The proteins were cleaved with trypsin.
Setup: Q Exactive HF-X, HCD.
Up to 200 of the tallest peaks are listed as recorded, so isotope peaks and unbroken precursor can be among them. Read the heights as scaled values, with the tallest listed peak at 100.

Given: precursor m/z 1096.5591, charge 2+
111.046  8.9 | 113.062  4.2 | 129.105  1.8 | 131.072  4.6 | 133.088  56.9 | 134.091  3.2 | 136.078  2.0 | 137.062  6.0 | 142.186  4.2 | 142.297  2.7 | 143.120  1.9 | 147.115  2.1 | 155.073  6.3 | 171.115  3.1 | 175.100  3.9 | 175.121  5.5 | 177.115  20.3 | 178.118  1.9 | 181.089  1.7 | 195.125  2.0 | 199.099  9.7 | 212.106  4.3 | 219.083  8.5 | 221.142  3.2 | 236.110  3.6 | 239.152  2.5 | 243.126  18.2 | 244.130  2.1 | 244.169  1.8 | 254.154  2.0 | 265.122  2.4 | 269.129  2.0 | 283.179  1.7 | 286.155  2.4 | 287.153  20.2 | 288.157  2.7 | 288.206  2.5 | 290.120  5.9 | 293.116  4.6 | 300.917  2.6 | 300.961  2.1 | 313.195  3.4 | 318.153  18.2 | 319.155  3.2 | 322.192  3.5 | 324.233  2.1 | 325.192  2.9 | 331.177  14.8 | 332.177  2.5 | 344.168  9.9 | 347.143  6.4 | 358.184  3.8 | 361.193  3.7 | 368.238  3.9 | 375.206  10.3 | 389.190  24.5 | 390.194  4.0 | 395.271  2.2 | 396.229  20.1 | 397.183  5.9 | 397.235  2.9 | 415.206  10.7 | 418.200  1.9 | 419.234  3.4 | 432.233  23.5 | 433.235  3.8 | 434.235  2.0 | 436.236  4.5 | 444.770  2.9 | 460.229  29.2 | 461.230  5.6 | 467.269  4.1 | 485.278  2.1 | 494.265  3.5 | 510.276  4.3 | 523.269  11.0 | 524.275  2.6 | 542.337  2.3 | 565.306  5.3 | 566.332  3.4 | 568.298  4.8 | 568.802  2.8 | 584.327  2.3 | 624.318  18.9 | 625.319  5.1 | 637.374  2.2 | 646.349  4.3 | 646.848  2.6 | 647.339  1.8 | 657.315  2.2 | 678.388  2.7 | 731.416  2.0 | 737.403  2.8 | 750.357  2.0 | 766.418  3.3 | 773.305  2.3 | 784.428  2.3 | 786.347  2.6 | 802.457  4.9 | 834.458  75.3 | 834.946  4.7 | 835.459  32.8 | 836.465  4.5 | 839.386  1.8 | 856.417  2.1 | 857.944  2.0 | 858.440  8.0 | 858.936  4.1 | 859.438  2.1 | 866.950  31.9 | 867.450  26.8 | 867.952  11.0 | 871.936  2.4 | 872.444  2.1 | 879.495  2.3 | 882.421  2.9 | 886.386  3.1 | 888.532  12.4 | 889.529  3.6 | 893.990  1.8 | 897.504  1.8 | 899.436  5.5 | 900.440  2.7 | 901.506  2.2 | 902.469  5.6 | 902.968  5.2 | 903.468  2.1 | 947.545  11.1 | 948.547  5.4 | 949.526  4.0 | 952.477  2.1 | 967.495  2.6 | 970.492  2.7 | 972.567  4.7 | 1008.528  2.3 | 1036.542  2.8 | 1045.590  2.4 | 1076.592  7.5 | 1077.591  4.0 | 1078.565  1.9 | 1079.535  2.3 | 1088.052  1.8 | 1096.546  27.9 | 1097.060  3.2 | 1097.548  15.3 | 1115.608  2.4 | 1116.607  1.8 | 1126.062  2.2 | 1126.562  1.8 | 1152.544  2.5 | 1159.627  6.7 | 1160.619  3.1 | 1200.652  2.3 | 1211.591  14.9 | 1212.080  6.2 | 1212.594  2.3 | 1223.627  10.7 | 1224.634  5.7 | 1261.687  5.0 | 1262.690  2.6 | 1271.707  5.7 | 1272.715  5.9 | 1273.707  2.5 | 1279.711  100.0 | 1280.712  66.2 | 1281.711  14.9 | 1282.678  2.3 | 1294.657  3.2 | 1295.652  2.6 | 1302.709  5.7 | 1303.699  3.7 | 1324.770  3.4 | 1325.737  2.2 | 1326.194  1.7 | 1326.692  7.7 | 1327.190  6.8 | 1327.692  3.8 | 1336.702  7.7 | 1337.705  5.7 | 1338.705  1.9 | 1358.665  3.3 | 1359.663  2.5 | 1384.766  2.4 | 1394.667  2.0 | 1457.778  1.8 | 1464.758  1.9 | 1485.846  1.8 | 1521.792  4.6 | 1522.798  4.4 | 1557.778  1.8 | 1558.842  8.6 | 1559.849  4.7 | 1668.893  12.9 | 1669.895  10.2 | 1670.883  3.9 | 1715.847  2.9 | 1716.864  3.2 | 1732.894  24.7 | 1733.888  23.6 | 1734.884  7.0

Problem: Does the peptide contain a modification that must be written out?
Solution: Yes. The peptide carries the following: oxidation on M3 and oxidation on M11.

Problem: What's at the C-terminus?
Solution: Arginine, written R.

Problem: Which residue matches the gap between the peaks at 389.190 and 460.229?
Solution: Gap: 71.039 | Match: alanine (A) | Residue mass: 71.037

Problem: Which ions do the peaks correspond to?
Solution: a2 143.120, b2 171.115, y1 175.121, b3-CH4SO 254.154, int(PNG) 269.129, int(M(+15.99)AA) 290.120, b3 318.153, b3 13C 319.155, y2 322.192, int(LPI) 324.233, b4-CH4SO 325.192, a4 361.193, b4 389.190, b4 13C 390.194, b5-CH4SO 396.229, b5-CH4SO 13C 397.235, a5 432.233, a5 13C 433.235, a5 13C2 434.235, y3 436.236, b5 460.229, b5 13C 461.230, int(PNGQI) 510.276, y4 523.269, y4 13C 524.275, y5 624.318, y5 13C 625.319, int(PNGQIM(+15.99)) 657.315, y6 737.403, y7 834.458, y15-CH4SO++ 834.946, y7 13C 835.459, y7 13C2 836.465, b9-NH3 839.386, b9 856.417, y15-H2O++ 857.944, y15-NH3++ 858.440, y15-NH3++ 13C 858.936, y15-NH3++ 13C2 859.438, y15++ 866.950, y15++ 13C 867.450, y15++ 13C2 867.952, y16++ 902.469, y16++ 13C 902.968, y16++ 13C2 903.468, y8 947.545, y8 13C 948.547, b10-NH3 952.477, y9 1076.592, y9 13C 1077.591, prec-NH3++ 1088.052, y10-CH4SO 1159.627, y10 1223.627, y10 13C 1224.634, y11-CH4SO 1272.715, b13-CH4SO 1294.657, b13-CH4SO 13C 1295.652, y11 1336.702, y11 13C 1337.705, y11 13C2 1338.705, b13 1358.665, b13 13C 1359.663, y13 1521.792, y13 13C 1522.798, y15-CH4SO 1668.893, y15-CH4SO 13C 1669.895, y15 1732.894, y15 13C 1733.888, y15 13C2 1734.884

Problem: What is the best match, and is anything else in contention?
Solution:
1. GLM(+15.99)AAPNGQIM(+15.99)ELPITSNFR, probability 0.99

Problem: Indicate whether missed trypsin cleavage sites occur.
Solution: No missed sites.

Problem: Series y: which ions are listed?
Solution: y1, y2, y3, y4, y5, y6, y7, y8, y9, y10, y11, y13, y15 and y16.

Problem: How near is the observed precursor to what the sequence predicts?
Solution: By calculation the m/z is 1096.5456, which means an error of +12.4 ppm.